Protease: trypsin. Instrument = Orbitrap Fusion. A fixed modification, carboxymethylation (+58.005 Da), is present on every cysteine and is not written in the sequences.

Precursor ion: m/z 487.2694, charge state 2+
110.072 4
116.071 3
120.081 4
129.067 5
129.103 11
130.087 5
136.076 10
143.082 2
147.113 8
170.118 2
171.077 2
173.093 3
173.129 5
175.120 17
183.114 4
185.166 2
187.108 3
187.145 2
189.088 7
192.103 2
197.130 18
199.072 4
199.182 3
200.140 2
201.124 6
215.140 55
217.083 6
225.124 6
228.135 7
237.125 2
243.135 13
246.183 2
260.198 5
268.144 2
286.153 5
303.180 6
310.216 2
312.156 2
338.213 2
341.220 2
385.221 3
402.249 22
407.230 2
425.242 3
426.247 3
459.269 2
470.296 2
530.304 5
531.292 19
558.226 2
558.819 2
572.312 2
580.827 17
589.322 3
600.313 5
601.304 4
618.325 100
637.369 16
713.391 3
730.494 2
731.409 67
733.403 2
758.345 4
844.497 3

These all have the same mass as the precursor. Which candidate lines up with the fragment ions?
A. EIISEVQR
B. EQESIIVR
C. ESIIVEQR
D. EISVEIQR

It's A: EIISEVQR. Matching b and y ions: 8 for A, 2 for B, 5 for C and 5 for D.

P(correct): 99%
Peak assignments: 618.325 y5 | 731.409 y6 | 215.140 a2 | 402.249 y3 | 531.292 y4 | 175.120 y1 | 243.135 b2 | 189.088 internal SE-CO | 228.135 internal VQ | 201.124 internal IS | 303.180 y2 | 225.124 b2-H2O | 217.083 internal SE | 173.129 internal IS-CO | 600.313 y5-H2O | 286.153 y2-NH3 | 601.304 y5-NH3 | 183.114 internal IS-H2O | 199.072 internal SE-H2O | 385.221 y3-NH3 | 425.242 b4-H2O | 844.497 y7 | 338.213 b3-H2O | 200.140 internal VQ-CO